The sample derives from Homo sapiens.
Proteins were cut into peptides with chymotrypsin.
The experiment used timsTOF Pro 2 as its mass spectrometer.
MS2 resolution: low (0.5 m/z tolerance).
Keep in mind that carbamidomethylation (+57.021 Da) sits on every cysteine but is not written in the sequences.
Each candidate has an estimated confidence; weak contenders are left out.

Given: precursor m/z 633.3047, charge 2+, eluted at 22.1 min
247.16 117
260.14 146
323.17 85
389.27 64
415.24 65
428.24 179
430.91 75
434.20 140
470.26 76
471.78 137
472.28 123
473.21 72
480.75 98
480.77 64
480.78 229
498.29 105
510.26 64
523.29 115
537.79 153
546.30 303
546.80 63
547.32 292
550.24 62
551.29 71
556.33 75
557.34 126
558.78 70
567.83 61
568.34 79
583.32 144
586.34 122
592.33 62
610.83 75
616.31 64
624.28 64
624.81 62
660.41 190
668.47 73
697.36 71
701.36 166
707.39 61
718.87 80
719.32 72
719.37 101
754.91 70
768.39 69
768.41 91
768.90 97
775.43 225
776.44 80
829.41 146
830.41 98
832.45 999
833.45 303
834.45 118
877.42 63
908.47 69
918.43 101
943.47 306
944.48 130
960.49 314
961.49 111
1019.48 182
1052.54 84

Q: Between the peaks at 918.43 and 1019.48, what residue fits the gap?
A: The separation is 101.05, consistent with threonine (T) at residue mass 101.05.

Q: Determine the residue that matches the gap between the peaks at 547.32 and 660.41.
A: Observed 113.09, residue mass 113.08, matched to leucine or isoleucine (L/I).

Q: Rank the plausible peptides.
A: SSMQGDLKATDL
Est. probability: 99%
Alternative assignments: -

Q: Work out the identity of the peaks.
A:
247.16 y2
434.20 b4
480.78 y9 2+
546.30 y10 2+
547.32 y5
624.28 precursor-H2O 2+
660.41 y6
701.36 b7-H2O
719.37 b7
775.43 y7
776.44 y7 iso1
829.41 b8-H2O
832.45 y8
833.45 y8 iso1
918.43 b9
943.47 y9-NH3
944.48 y9-NH3 iso1
960.49 y9
961.49 y9 iso1
1019.48 b10

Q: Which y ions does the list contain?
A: y2, y5, y6, y7, y8, y9 and y10.

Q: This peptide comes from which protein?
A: Protein AHNAK2 (AHNAK2, Q8IVF2), residues 870 to 881.